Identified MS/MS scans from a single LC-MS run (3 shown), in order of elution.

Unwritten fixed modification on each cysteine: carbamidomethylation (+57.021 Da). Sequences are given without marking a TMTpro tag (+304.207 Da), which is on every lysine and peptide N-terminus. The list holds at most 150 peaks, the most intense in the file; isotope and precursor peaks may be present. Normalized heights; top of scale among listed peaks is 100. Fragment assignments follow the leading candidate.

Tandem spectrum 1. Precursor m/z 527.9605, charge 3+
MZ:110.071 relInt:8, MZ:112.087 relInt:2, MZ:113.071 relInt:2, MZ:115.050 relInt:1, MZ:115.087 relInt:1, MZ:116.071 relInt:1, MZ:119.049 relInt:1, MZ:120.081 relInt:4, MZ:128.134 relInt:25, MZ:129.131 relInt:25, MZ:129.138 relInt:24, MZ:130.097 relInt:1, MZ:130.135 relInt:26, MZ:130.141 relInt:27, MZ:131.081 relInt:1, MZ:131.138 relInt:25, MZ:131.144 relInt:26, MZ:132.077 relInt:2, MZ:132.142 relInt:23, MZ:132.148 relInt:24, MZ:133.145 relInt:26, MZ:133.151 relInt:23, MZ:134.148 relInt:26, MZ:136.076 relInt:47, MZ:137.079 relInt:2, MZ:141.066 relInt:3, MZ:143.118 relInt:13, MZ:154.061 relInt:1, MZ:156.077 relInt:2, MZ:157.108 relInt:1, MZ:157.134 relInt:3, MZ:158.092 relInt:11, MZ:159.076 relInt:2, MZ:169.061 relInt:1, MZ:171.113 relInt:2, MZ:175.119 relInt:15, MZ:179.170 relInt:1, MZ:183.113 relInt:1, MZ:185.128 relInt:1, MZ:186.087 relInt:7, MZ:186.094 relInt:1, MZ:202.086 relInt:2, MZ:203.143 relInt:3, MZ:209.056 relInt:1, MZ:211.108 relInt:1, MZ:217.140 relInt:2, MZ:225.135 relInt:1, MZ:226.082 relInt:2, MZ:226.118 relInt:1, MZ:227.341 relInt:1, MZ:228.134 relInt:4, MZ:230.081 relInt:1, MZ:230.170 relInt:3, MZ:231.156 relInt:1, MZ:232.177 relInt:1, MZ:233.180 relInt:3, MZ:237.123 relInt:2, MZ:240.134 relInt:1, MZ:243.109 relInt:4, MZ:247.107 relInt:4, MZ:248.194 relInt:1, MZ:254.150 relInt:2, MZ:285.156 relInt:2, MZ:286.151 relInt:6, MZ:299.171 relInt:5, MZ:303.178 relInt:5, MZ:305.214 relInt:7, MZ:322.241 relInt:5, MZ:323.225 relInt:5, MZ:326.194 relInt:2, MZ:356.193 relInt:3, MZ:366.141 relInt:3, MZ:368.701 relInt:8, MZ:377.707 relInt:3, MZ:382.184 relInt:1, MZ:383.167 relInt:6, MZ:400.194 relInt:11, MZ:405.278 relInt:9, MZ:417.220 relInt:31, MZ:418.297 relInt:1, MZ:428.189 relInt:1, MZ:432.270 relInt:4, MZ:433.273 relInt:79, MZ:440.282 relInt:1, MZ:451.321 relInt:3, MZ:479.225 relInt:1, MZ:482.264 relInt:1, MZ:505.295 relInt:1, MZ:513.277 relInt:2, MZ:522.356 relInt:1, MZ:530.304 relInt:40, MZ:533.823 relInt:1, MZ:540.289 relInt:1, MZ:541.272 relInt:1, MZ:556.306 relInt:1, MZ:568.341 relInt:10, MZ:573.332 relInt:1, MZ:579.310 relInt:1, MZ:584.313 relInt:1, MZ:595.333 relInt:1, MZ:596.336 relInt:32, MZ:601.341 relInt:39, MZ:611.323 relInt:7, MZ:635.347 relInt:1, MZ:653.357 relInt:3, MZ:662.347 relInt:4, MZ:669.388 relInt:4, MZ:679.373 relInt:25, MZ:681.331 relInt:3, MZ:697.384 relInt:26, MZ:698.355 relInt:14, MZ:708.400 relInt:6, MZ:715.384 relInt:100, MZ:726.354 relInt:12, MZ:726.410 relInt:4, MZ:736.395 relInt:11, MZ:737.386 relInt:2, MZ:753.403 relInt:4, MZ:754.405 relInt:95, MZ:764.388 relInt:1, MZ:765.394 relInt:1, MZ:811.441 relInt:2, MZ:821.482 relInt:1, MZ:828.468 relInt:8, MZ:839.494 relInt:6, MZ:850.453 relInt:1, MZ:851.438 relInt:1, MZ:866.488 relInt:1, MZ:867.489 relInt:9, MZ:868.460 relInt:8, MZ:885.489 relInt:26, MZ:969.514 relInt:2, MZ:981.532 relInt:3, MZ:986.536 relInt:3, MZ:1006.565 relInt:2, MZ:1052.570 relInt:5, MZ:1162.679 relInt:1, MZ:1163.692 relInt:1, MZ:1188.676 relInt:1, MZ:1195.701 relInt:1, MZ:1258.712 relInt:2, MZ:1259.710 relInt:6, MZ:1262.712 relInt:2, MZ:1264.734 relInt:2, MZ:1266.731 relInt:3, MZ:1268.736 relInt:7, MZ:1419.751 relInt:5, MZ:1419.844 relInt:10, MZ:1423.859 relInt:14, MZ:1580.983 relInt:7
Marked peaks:
  175.119 y1 +R
  303.178 y2 +Q
  417.220 y3 +N
  530.304 y4 +I
  601.341 y5 +A
  715.384 y6 +N
  828.468 y7 +I
  885.489 y8 +G
  986.536 y9 +T
  433.273 b1 +Q
  596.336 b2 +Y
  697.384 b3 +T
  754.405 b4 +G
  867.489 b5 +I
  981.532 b6 +N
  1052.570 b7 +A
  157.108 y1-H2O
  158.092 y1-NH3
  286.151 y2-NH3
  400.194 y3-NH3
  513.277 y4-NH3
  584.313 y5-NH3
  698.355 y6-NH3
  811.441 y7-NH3
  868.460 y8-NH3
  969.514 y9-NH3
  579.310 b2-NH3
  679.373 b3-H2O
  736.395 b4-H2O
  405.278 a1
  568.341 a2
  669.388 a3
  726.410 a4
  839.494 a5
  131.081 internal TG-CO
  141.066 internal TG-H2O
  143.118 internal GI-CO
  157.134 internal AI-CO
  159.076 internal TG
  171.113 internal GI
  185.128 internal AI
  186.087 internal NA
  228.134 internal IN
  243.109 internal NQ
  285.156 internal GIN
  299.171 internal INA
  356.193 internal INQ
  112.087 imm(R-NH3)
  136.076 imm(Y)
  305.214 cleaved tag
  128.134 reporter ion
  129.131 reporter ion
  129.138 reporter ion
  130.135 reporter ion
  130.141 reporter ion
  131.138 reporter ion
  131.144 reporter ion
  132.142 reporter ion
  132.148 reporter ion
  133.145 reporter ion
  133.151 reporter ion
  134.148 reporter ion
  137.079 imm(Y) iso1
Hits:
1. QYTGINAINQR | firm, 99%
Chemical formula: C62[13C]7H113N19[15N]2O21
Backbone bonds with an ion: 10 of 10
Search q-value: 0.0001
Species: Rattus norvegicus

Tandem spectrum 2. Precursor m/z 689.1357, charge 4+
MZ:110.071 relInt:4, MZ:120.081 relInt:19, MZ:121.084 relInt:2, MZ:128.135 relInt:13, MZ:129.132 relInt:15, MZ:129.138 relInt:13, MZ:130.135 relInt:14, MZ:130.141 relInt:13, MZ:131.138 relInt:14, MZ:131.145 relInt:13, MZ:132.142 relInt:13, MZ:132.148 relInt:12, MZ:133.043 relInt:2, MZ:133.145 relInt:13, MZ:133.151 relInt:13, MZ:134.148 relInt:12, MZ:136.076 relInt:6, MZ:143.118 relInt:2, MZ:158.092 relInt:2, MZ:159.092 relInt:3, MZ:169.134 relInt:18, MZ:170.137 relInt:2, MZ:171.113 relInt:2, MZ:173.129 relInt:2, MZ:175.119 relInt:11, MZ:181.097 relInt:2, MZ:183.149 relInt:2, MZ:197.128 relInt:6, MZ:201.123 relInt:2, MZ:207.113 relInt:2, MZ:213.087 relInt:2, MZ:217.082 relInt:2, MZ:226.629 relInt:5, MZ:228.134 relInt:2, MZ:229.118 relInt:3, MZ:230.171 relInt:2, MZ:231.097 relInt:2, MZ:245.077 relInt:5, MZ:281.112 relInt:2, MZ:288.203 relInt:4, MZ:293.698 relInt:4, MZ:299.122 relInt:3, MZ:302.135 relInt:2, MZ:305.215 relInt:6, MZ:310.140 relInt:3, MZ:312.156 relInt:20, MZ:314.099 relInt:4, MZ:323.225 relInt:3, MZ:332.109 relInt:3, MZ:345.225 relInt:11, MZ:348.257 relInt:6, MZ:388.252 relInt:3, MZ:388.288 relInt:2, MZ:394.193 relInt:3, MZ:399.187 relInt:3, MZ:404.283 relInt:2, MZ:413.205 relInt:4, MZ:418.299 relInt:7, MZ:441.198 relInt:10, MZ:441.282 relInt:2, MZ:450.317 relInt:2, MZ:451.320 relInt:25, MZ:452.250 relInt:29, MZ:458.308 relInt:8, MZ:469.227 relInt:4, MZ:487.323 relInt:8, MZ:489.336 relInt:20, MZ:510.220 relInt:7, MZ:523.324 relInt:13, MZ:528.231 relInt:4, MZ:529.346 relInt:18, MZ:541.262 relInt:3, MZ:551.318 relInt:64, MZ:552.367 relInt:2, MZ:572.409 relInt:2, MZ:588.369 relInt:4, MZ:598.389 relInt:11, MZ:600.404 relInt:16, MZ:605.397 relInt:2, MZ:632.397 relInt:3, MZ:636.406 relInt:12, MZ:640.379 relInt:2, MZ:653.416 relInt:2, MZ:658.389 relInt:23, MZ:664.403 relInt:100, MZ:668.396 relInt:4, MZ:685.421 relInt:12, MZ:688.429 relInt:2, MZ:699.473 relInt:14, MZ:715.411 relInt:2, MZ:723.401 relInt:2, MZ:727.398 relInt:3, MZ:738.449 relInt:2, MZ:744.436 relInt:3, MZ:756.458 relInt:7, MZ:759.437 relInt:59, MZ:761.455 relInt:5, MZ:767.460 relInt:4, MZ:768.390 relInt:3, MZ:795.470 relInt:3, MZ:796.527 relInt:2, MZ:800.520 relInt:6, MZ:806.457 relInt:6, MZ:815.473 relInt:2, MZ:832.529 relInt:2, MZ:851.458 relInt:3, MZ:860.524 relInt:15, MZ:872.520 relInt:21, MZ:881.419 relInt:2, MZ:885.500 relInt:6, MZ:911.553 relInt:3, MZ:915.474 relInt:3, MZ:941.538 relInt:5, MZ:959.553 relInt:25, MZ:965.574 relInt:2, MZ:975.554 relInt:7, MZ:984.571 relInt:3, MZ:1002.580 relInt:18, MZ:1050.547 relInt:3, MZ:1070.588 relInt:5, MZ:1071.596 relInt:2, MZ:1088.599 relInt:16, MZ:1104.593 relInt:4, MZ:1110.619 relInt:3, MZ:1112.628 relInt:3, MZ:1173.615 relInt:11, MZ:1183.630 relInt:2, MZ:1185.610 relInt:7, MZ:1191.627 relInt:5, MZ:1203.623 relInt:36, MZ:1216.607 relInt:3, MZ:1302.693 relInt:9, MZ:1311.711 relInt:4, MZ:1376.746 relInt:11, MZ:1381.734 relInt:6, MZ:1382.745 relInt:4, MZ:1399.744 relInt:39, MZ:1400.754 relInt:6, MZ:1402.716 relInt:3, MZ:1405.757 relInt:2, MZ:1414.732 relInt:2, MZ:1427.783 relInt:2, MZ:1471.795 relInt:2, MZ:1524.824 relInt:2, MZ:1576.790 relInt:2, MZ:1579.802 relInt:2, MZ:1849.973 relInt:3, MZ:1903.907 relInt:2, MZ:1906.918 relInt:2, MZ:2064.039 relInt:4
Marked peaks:
  451.320 y1 +K
  598.389 y2 +F
  685.421 y3 +S
  756.458 y4 +A
  885.500 y5 +E
  984.571 y6 +V
  1112.628 y8 +GA
  418.299 b1 +L
  489.336 b2 +A
  699.473 b4 +PI
  800.520 b5 +T
  1002.580 b7 +SD
  1471.795 b12
  668.396 y3-NH3
  738.449 y4-H2O
  1311.711 b10-H2O
  1524.824 b13-H2O
  120.081 imm(F)
  305.215 cleaved tag
  128.135 reporter ion
  129.132 reporter ion
  129.138 reporter ion
  130.135 reporter ion
  130.141 reporter ion
  131.138 reporter ion
  131.145 reporter ion
  132.142 reporter ion
  132.148 reporter ion
  133.145 reporter ion
  133.151 reporter ion
  134.148 reporter ion
  121.084 imm(F) iso1
Hits:
1. LAPITSDPTEAAAVGAVEASFK | firm, 99%
Chemical formula: C111[13C]14H203N25[15N]4O39
Backbone bonds with an ion: 13 of 21
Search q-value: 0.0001

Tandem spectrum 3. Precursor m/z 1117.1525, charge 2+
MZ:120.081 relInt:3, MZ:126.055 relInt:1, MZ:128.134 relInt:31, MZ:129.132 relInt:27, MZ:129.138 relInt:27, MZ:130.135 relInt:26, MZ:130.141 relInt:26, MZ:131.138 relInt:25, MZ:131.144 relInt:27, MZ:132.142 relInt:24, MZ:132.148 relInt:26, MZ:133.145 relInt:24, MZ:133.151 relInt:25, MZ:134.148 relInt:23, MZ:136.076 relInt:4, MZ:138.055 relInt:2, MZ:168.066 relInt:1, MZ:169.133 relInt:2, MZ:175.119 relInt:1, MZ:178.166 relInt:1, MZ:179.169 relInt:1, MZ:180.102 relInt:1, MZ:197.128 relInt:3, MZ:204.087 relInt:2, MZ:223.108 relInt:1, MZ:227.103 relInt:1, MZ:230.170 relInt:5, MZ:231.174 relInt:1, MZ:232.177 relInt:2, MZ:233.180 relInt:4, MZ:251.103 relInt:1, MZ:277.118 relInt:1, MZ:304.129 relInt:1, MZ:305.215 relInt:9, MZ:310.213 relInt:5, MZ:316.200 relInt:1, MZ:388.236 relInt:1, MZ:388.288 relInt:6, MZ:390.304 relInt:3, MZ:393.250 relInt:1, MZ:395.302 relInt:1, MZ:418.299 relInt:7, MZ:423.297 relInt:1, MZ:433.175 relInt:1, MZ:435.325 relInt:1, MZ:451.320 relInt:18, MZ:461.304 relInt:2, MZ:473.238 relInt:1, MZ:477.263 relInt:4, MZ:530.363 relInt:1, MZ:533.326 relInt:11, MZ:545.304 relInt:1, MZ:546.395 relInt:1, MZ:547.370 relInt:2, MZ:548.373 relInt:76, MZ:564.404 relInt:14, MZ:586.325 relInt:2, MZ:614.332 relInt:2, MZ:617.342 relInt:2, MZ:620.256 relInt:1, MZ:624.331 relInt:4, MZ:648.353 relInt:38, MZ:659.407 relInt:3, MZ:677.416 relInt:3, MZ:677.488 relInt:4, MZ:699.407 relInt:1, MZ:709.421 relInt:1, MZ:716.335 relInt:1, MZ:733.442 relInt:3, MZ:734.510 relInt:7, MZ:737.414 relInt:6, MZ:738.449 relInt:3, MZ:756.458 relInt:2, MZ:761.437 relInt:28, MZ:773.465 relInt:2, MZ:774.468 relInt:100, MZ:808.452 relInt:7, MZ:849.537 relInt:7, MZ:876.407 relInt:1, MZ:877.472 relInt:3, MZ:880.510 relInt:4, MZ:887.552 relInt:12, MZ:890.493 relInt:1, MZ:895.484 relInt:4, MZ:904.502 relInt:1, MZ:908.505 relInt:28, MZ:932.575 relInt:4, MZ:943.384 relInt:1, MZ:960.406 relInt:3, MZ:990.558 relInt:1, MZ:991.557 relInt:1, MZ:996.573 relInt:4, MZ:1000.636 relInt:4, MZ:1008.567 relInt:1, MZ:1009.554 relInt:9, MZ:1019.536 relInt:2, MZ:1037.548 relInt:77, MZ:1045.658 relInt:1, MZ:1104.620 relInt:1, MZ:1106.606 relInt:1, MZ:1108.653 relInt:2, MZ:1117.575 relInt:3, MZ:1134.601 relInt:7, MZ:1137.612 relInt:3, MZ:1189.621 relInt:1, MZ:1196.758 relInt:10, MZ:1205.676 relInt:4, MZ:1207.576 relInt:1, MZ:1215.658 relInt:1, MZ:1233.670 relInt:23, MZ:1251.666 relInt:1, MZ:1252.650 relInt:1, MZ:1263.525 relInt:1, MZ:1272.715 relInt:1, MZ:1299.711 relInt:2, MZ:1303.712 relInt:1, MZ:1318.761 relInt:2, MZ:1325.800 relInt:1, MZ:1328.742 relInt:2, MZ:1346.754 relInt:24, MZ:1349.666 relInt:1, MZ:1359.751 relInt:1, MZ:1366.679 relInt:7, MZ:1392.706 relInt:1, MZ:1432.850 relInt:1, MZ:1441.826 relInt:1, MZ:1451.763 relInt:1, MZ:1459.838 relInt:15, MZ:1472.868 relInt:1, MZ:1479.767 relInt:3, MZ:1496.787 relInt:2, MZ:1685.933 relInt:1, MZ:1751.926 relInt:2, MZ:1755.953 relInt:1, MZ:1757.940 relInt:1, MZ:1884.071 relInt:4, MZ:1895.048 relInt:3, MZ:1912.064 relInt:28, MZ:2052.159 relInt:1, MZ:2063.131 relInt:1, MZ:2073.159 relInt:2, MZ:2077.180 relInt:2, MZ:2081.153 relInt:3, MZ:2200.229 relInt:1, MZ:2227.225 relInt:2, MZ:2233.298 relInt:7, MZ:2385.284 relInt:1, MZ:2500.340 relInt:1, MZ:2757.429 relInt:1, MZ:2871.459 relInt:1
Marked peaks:
  451.320 y1 +K
  548.373 y2 +P
  677.416 y3 +E
  774.468 y4 +P
  887.552 y5 +I
  1000.636 y6 +L
  1196.758 y8 +PV
  1325.800 y9 +E
  1472.868 y10 +F
  418.299 b1 +L
  533.326 b2 +D
  648.353 b3 +D
  761.437 b4 +I
  908.505 b5 +F
  1037.548 b6 +E
  1134.601 b7 +P
  1233.670 b8 +V
  1346.754 b9 +L
  1459.838 b10 +I
  1685.933 b12 +PE
  530.363 y2-H2O
  659.407 y3-H2O
  756.458 y4-H2O
  890.493 b5-H2O
  1019.536 b6-H2O
  1215.658 b8-H2O
  1328.742 b9-H2O
  1441.826 b10-H2O
  390.304 a1
  733.442 a4
  880.510 a5
  1009.554 a6
  1106.606 a7
  1205.676 a8
  1318.761 a9
  2233.298 prec
  169.133 internal PV-CO
  197.128 internal PV
  227.103 internal EP
  277.118 internal FE
  310.213 internal PVL
  423.297 internal PVLI
  473.238 internal FEPV
  120.081 imm(F)
  305.215 cleaved tag
  128.134 reporter ion
  129.132 reporter ion
  129.138 reporter ion
  130.135 reporter ion
  130.141 reporter ion
  131.138 reporter ion
  131.144 reporter ion
  132.142 reporter ion
  132.148 reporter ion
  133.145 reporter ion
  133.151 reporter ion
  134.148 reporter ion
Hits:
1. LDDIFEPVLIPEPK | firm, 99%
Chemical formula: C93[13C]14H171N17[15N]4O29
Backbone bonds with an ion: 13 of 13
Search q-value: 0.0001
Species: Rattus norvegicus

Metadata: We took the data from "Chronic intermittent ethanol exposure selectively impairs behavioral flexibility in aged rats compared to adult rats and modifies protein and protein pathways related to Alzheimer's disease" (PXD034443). The sample analysed here came from Rattus norvegicus. Sample details: material: hippocampus; time: aged (70 weeks old at start); tmt mix: ethanol gavage and water gavage rats; fraction: 3. Peptides were generated by digestion with trypsin. Data were collected on Q Exactive HF.